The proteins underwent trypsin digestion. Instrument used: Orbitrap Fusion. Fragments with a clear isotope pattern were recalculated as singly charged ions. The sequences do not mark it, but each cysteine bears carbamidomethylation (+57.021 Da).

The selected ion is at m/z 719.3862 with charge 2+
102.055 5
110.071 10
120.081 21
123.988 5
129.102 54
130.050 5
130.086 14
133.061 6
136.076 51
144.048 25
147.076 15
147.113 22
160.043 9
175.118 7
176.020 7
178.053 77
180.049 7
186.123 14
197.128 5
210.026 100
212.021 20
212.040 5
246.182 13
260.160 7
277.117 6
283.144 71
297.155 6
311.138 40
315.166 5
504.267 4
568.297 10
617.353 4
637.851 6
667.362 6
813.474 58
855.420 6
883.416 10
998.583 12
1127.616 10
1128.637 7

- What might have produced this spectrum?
  YFEGKPVIEEVK (0.99)

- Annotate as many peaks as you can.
  - 102.055: E immonium
- 120.081: F immonium
- 129.102: y1-H2O
- 130.086: y1-NH3
- 136.076: Y immonium
- 147.113: y1
- 186.123: int GK
- 197.128: int PV
- 246.182: y2
- 277.117: int FE
- 283.144: a2
- 297.155: int EGK-H2O
- 311.138: b2
- 315.166: int EGK
- 504.267: y4
- 568.297: int PVIEE
- 617.353: y5
- 637.851: y11^2+
- 667.362: int PVIEEV
- 813.474: y7
- 998.583: y9
- 1127.616: y10

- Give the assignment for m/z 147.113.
  It is y1 at m/z 147.113: the last residue (K), charge 1+.

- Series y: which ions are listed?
  y1, y2, y4, y5, y7, y9, y10 and y11.

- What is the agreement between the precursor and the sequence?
  The error is +1.9 ppm relative to the theoretical m/z of 719.3848.

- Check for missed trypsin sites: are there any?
  No, none.